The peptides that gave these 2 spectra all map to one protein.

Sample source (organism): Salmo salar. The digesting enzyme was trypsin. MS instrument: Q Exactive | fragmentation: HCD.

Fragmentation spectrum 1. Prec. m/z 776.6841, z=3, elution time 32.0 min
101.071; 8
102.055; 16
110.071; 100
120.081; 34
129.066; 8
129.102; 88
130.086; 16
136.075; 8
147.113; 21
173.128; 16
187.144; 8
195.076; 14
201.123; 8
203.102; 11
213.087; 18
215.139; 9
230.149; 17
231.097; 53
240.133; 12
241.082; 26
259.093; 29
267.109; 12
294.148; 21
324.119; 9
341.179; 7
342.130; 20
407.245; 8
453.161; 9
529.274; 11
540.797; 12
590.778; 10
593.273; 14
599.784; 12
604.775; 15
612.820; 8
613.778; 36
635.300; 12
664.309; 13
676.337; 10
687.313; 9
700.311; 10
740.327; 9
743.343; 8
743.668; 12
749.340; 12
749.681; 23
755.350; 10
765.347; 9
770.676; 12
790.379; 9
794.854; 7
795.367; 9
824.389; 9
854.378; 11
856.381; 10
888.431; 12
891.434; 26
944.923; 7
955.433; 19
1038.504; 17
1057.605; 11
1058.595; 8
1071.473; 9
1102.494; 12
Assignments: 147.113 -> y1+ +K, 294.148 -> y2+ +M(+15.99), 593.273 -> y5+ +GNQ, 740.327 -> y6+ +F, 854.378 -> y7+ +N, 955.433 -> y8+ +T, 1102.494 -> y9+ +F, 856.381 -> y14++, 259.093 -> b2+ +EE, 613.778 -> b10++, 687.313 -> b11++ +F, 794.854 -> b13++ +TN, 129.102 -> y1-H2O+, 130.086 -> y1-NH3+, 230.149 -> y2-CH4SO+, 529.274 -> y5-CH4SO+, 676.337 -> y6-CH4SO+, 790.379 -> y7-CH4SO+, 891.434 -> y8-CH4SO+, 1038.504 -> y9-CH4SO+, 824.389 -> y14-CH4SO++, 241.082 -> b2-H2O+, 342.130 -> b3-H2O+, 700.311 -> b6-H2O+, 1071.473 -> b9-H2O+, 604.775 -> b10-H2O++, 944.923 -> b16-H2O++, 102.055 -> a1+, 231.097 -> a2+, 755.350 -> precursor-CH4SO+++, 770.676 -> precursor-H2O+++, 187.144 -> int. TI-CO, 215.139 -> int. TI, 267.109 -> int. EH, 101.071 -> immonium Q, 110.071 -> immonium H, 120.081 -> immonium F
First choice: EETEKTIEEHFTNFGNQM(+15.99)K
P(correct): 99%

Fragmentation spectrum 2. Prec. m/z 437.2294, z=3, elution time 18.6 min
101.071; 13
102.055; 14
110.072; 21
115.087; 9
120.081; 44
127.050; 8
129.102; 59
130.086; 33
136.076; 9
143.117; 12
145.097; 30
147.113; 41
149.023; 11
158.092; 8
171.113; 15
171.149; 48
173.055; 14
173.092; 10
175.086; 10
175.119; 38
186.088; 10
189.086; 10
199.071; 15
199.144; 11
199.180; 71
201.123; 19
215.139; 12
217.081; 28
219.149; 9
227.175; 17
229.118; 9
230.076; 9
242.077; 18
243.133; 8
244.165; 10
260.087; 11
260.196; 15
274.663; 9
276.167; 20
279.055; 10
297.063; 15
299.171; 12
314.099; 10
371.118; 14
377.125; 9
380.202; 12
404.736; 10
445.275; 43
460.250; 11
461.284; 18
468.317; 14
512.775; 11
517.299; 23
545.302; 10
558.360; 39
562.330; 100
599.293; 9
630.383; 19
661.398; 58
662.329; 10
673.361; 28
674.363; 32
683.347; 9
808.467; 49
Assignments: 175.119 -> y1+ +R, 276.167 -> y2+ +T, 461.284 -> y3+ +K(+57.02), 562.330 -> y4+ +T, 661.398 -> y5+ +V, 808.467 -> y6+ +F, 404.736 -> y6++, 512.775 -> y8++ +SE, 171.113 -> b2+ +IG, 158.092 -> y1-NH3+, 545.302 -> y4-NH3+, 460.250 -> y7-H2O++, 143.117 -> a2+, 242.077 -> int. GDS-H2O, 260.087 -> int. GDS, 102.055 -> immonium E, 120.081 -> immonium F
First choice: IGDSEFVTK(+57.02)TR
P(correct): 90%

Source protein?
Apolipoprotein C-I (apoc1, A0A1S3N6L4).

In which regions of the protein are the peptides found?
EETEKTIEEHFTNFGNQMK (21-39), IGDSEFVTKTR (56-66).

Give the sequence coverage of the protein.
The peptides include 30 of the 87 residues of the protein (34%).